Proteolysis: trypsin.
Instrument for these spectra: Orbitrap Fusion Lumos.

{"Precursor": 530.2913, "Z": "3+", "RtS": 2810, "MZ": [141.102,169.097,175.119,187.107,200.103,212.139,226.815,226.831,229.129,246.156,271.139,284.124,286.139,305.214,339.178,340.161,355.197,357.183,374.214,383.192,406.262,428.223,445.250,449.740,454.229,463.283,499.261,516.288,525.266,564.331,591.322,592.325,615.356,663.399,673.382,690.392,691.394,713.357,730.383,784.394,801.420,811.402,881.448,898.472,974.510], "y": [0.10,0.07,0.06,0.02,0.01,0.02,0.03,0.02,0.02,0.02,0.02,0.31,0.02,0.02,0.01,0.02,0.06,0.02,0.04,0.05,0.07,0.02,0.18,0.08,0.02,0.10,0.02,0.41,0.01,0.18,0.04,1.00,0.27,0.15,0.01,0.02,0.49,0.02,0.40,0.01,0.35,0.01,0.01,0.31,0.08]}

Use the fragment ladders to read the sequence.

Neutral mass 1587.852 Da (precursor m/z 530.2913, 3+).

Reading from the C-terminal end, the y series starts at water plus a proton (19.018):
y1 175.119: +156.101 = R
y2 246.156: +71.037 = A
y3 374.214: +128.058 = Q
y4 445.250: +71.036 = A
y5 516.288: +71.038 = A
y6 615.356: +99.068 = V
y7 730.383: +115.027 = D
y8 801.420: +71.037 = A
y9 898.472: +97.052 = P
Interval from the last y ion to the full peptide (MH+): 690.39 = residues not identified by this step

b ions: N-terminus first, starting mass one proton (1.007):
b1 406.262: +405.255 = T with the terminal +304.21
b2 463.283: +57.021 = G
b3 592.325: +129.042 = E
b4 691.394: +99.069 = V
b ion 974.510: +283.116 = a gap that may be P + W (this step gives no order)

The match is [TMTpro]-TGEVPADVAAQAR (calculated mass 1587.854 Da).

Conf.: firm
Fragment ions:
internal-PA-28: 141.102
internal-PA: 169.097
y1: 175.119
internal-AQ: 200.103
y2-17: 229.129
y2: 246.156
internal-AAQ: 271.139
internal-PAD: 284.124
internal-GEV: 286.139
cleaved tag: 305.214
y3-17: 357.183
y3: 374.214
internal-GEVP: 383.192
b1: 406.262
y4-17: 428.223
y4: 445.250
y9^2: 449.740
internal-PADVA: 454.229
b2: 463.283
y5-17: 499.261
y5: 516.288
internal-PADVAA: 525.266
a3: 564.331
b3: 592.325
y6: 615.356
a4: 663.399
b4-18: 673.382
b4: 691.394
y7-17: 713.357
y7: 730.383
y8-17: 784.394
y8: 801.420
y9-17: 881.448
y9: 898.472
b7: 974.510